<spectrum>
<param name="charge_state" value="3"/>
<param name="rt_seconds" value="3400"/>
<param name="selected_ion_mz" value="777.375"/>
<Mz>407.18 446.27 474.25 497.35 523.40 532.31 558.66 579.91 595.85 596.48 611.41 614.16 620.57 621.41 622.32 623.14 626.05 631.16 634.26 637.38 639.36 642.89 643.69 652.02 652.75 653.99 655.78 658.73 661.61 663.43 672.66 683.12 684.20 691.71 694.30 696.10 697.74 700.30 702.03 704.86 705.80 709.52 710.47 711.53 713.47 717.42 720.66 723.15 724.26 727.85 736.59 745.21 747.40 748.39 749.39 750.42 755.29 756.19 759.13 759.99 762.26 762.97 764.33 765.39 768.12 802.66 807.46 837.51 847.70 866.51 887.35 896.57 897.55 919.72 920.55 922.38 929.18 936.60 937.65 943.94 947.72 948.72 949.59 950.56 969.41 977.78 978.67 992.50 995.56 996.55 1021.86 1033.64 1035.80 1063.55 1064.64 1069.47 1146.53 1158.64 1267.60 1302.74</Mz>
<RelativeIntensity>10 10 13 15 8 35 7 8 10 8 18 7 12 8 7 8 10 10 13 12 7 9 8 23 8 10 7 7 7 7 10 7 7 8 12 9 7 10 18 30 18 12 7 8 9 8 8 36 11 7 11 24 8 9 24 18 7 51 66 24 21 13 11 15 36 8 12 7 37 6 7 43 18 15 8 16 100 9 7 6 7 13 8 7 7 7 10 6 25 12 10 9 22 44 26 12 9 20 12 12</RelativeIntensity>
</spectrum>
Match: YPNVYGIDM(+15.99)PTPQELVAHNR (prob. 90%)
PTMs: oxidation on M9; Backbone bonds with an ion: 14 of 19; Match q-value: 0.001; Order not shown by the fragments: P10-T11, P12-E14, A17-H18, N19-R20
Peak annotations:
497.35 y4
596.48 y5
709.52 y6
1063.55 y9
532.31 y9++
704.86 y12++
762.26 y13++
847.70 y15++
929.18 y16++
978.67 y17++
1035.80 y18++
723.15 y19+++
474.25 b4
637.38 b5
694.30 b6
807.46 b7
922.38 b8
1069.47 b9
1267.60 b11
634.26 b11++
1021.86 b18++
710.47 y6 isotope
1064.64 y9 isotope

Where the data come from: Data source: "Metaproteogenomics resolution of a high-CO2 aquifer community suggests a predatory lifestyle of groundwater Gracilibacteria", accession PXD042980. Recorded for this sample: organism: groundwater microbial community; material: filtered groundwater biomass; setting: high-CO2 cold-water geyser groundwater; extract: SDS protein extract, in-gel tryptic digest. Cleaved with trypsin. Recorded with CID fragmentation (instrument: LTQ Orbitrap Elite). The fragment scans are low resolution (about ±0.5 m/z).